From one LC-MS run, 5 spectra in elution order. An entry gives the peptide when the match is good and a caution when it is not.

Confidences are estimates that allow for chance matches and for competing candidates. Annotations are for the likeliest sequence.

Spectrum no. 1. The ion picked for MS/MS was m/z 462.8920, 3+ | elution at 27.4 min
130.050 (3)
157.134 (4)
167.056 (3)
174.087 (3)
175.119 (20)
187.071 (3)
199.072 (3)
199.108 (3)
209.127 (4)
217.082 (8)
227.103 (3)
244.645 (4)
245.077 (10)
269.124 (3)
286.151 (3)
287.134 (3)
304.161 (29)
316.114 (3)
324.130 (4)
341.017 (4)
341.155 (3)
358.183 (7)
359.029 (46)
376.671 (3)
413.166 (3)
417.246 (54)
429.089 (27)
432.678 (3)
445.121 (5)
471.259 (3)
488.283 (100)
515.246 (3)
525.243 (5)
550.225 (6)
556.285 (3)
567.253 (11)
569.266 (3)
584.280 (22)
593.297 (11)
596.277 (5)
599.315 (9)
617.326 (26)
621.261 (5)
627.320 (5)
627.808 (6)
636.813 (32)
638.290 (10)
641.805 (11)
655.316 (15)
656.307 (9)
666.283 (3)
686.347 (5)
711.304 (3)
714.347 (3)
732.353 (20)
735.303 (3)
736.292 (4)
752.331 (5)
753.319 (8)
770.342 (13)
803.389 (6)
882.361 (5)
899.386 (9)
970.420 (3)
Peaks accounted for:
  175.119 y1
  304.161 y2
  417.246 y3
  209.127 y3^2+
  488.283 y4
  244.645 y4^2+
  617.326 y5
  732.353 y6
  803.389 y7
  515.246 y9^2+
  593.297 y10^2+
  636.813 y11^2+
  358.183 b3
  584.280 b5
  655.316 b6
  770.342 b7
  899.386 b8
  970.420 b9
  286.151 y2-18
  287.134 y2-17
  471.259 y4-17
  599.315 y5-18
  714.347 y6-18
  627.808 y11-18^2+
  341.155 b3-17
  567.253 b5-17
  638.290 b6-17
  752.331 b7-18
  753.319 b7-17
  376.671 b7-18^2+
  882.361 b8-17
  174.087 a2
  556.285 a5
  627.320 a6
  187.071 AN[Deamidated] internal
  199.108 PE-28 internal
  217.082 N[Deamidated]E-28 internal
  227.103 PE internal
  245.077 N[Deamidated]E internal
  316.114 EAN[Deamidated] internal
  413.166 PEAN[Deamidated] internal
Candidates: {"NSRPEAN[Deamidated]EALER": 0.99}
Explained intensity: 75%; From protein: Chloride intracellular channel protein 4 (CLIC4, Q9Y696); Residues: 131-142

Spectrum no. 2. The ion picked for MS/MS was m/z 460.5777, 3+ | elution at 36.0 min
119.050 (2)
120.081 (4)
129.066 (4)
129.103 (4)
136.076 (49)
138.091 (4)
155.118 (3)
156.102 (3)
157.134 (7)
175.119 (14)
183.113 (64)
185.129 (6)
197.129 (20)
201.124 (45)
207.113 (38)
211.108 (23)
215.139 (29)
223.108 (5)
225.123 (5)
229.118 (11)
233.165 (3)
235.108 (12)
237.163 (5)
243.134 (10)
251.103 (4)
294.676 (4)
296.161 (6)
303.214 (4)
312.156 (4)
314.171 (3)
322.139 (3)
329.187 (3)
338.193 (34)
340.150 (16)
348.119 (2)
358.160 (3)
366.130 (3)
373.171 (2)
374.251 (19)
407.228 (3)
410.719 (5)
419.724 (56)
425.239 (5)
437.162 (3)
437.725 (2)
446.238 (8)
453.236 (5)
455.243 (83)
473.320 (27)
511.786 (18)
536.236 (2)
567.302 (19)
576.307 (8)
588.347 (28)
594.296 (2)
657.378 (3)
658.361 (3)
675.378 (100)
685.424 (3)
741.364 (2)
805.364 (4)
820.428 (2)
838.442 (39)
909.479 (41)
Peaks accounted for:
  175.119 y1
  303.214 y2
  374.251 y3
  473.320 y4
  237.163 y4^2+
  588.347 y5
  294.676 y5^2+
  675.378 y6
  338.193 y6^2+
  838.442 y7
  419.724 y7^2+
  909.479 y8
  455.243 y8^2+
  511.786 y9^2+
  576.307 y10^2+
  229.118 b2
  358.160 b3
  329.187 y6-18^2+
  820.428 y7-18
  410.719 y7-18^2+
  446.238 y8-18^2+
  567.302 y10-18^2+
  211.108 b2-18
  340.150 b3-18
  453.236 b4-18
  594.296 b11-18^2+
  201.124 a2
  157.134 IA-28 internal
  185.129 IA internal
  207.113 AY-28 internal
  215.139 EI-28 internal
  223.108 YS-28 internal
  225.123 EI-18 internal
  235.108 AY internal
  243.134 EI internal
  251.103 YS internal
  296.161 EIA-18 internal
  314.171 EIA internal
  322.139 AYS internal
  348.119 YSD-18 internal
  366.130 YSD internal
  373.171 SDVA internal
  136.076 immonium Y
Candidates: {"EVEIAYSDVAKR": 0.99}
Explained intensity: 85%; From protein: Chloride intracellular channel protein 4 (CLIC4, Q9Y696); Residues: 239-250

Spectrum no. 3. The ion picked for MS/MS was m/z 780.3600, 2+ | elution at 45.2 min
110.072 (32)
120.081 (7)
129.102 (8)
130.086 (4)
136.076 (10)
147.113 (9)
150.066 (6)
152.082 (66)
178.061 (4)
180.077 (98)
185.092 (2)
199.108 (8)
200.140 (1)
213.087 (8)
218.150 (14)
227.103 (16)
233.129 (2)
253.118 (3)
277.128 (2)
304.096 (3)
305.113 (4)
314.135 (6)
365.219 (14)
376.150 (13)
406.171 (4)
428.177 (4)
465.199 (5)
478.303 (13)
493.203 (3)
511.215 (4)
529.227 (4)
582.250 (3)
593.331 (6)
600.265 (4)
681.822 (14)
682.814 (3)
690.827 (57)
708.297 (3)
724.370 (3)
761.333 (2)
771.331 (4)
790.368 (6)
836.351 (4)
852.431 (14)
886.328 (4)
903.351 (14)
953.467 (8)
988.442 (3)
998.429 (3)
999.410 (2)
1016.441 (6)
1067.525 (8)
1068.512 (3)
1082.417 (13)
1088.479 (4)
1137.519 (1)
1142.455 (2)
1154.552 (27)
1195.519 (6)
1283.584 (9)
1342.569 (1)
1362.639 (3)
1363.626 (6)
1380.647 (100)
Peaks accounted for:
  147.113 y1
  218.150 y2
  365.219 y3
  478.303 y4
  593.331 y5
  724.370 y6
  852.431 y8
  953.467 y9
  1067.525 y10
  1154.552 y11
  1283.584 y12
  1380.647 y13
  690.827 y13^2+
  180.077 b1
  277.128 b2
  406.171 b3
  493.203 b4
  708.297 b6
  836.351 b8
  1082.417 b10
  1195.519 b11
  1342.569 b12
  129.102 y1-18
  130.086 y1-17
  200.140 y2-18
  1137.519 y11-17
  1362.639 y13-18
  1363.626 y13-17
  681.822 y13-18^2+
  761.333 b7-18
  152.082 a1
  199.108 PE-28 internal
  227.103 PE internal
  304.096 GMD internal
  314.135 PES internal
  428.177 PESN internal
  529.227 PESNT internal
  600.265 PESNTA internal
  110.072 immonium H
  120.081 immonium F
Candidates: {"[Acetyl]-HPESNTAGMDIFAK": 0.99}
Explained intensity: 84%; From protein: Chloride intracellular channel protein 4 (CLIC4, Q9Y696); Residues: 111-124

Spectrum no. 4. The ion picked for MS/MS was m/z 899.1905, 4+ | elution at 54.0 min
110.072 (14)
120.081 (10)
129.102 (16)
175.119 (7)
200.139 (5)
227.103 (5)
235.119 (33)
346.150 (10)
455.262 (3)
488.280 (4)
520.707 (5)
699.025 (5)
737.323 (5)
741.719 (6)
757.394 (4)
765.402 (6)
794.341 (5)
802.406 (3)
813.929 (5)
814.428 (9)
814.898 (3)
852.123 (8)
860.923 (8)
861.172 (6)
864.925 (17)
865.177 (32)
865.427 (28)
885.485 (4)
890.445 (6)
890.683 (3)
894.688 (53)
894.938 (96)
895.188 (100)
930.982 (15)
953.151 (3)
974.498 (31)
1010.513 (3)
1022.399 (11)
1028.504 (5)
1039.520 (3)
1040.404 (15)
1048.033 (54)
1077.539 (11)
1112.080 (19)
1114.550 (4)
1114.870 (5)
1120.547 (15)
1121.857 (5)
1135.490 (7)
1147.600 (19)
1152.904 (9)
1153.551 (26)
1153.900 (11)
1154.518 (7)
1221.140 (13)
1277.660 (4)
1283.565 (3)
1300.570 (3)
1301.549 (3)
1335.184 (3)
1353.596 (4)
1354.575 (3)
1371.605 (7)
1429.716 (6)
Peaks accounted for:
  175.119 y1
  488.280 y4
  802.406 y7
  1028.504 y9
  757.394 y13^2+
  813.929 y14^2+
  930.982 y16^2+
  974.498 y17^2+
  1048.033 y18^2+
  699.025 y18^3+
  1112.080 y19^2+
  741.719 y19^3+
  1147.600 y20^2+
  765.402 y20^3+
  1221.140 y21^2+
  814.428 y21^3+
  1277.660 y22^2+
  852.123 y22^3+
  1335.184 y23^2+
  953.151 y25^3+
  1010.513 y27^3+
  1077.539 y29^3+
  1120.547 y30^3+
  1152.904 y31^3+
  864.925 y31^4+
  235.119 b2
  737.323 b7
  794.341 b8
  1040.404 b10
  520.707 b10^2+
  1300.570 b12
  1371.605 b13
  1039.520 y18-17^2+
  346.150 b3-18
  1022.399 b10-18
  1135.490 b11-18
  1353.596 b13-18
  1354.575 b13-17
  1153.551 b21-17^2+
  894.688 precursor-18^4+
  894.938 precursor-17^4+
  200.139 AK internal
  227.103 PE internal
  110.072 immonium H
  120.081 immonium F
  865.177 y31^4+ isotope
  865.427 y31^4+ 2nd isotope
  895.188 precursor-17^4+ isotope
Candidates: {"HPESNTAGMDIFAKFSAYIKNSRPEANEALER": 0.99}
Explained intensity: 89%; From protein: Chloride intracellular channel protein 4 (CLIC4, Q9Y696); Residues: 111-142

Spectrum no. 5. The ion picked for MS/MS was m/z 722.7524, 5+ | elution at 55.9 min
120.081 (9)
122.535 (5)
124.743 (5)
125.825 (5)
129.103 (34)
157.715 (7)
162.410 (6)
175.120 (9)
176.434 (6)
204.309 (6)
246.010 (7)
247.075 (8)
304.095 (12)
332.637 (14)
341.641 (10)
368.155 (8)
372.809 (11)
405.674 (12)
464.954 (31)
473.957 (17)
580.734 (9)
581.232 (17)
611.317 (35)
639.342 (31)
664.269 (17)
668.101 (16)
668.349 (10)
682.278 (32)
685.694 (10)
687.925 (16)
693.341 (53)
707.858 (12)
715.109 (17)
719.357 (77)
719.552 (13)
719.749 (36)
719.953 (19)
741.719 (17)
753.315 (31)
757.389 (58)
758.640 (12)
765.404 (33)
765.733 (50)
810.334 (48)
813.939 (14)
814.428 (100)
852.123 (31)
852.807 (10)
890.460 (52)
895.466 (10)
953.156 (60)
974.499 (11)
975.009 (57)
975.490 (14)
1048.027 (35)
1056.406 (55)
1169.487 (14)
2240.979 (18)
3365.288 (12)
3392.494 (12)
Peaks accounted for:
  175.120 y1
  693.341 y12^2+
  757.389 y13^2+
  813.939 y14^2+
  895.466 y15^2+
  974.499 y17^2+
  1048.027 y18^2+
  741.719 y19^3+
  765.404 y20^3+
  814.428 y21^3+
  852.123 y22^3+
  890.460 y23^3+
  953.156 y25^3+
  581.232 b5
  682.278 b6
  341.641 b6^2+
  753.315 b7
  810.334 b8
  405.674 b8^2+
  1056.406 b10
  1169.487 b11
  664.269 b6-18
  332.637 b6-18^2+
  368.155 b7-18^2+
  719.357 precursor-17^5+
  247.075 MD internal
  304.095 GMD internal
  120.081 immonium F
  719.552 precursor-17^5+ isotope
  719.749 precursor-17^5+ 2nd isotope
  719.953 precursor-17^5+ 3rd isotope
  765.733 y20^3+ isotope
Candidates: {"H[Oxidation]PESNTAGMDIFAKFSAYIKNSRPEANEALER": 0.65, "HP[Oxidation]ESNTAGMDIFAKFSAYIKNSRPEANEALER": 0.35}
From protein: Chloride intracellular channel protein 4 (CLIC4, Q9Y696); Residues: 111-142

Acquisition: The sample is from Homo sapiens. Digestion enzyme: trypsin. Fragmentation: HCD.